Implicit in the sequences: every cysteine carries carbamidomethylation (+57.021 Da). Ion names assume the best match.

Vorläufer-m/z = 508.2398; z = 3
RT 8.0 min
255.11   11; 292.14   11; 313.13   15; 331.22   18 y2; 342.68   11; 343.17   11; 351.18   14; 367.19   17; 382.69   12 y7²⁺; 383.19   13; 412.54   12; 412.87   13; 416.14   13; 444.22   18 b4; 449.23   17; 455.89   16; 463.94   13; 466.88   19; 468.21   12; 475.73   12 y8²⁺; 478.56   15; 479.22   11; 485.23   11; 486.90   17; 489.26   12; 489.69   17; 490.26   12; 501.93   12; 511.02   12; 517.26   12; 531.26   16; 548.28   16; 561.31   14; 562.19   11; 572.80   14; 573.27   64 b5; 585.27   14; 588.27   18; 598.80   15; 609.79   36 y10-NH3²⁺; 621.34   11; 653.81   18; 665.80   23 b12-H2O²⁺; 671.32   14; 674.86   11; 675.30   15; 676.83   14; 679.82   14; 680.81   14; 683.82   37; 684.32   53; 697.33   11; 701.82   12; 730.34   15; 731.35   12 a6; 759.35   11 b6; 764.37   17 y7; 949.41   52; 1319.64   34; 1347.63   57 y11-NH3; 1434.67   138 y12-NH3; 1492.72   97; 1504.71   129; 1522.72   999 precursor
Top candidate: ASEREWSGSSDRR (confidence 90%)
Mods: none
Matched intensity: 58%
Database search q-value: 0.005

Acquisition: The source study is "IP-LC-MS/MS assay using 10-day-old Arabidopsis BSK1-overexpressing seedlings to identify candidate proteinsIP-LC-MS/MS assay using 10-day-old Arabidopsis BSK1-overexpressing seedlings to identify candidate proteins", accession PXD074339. The sample material stems from Arabidopsis thaliana. Sample conditions: material: seedlings; time: 10 days; extract: anti-GFP immunoprecipitation. Digestion protease: trypsin. Setup: timsTOF Pro, CID.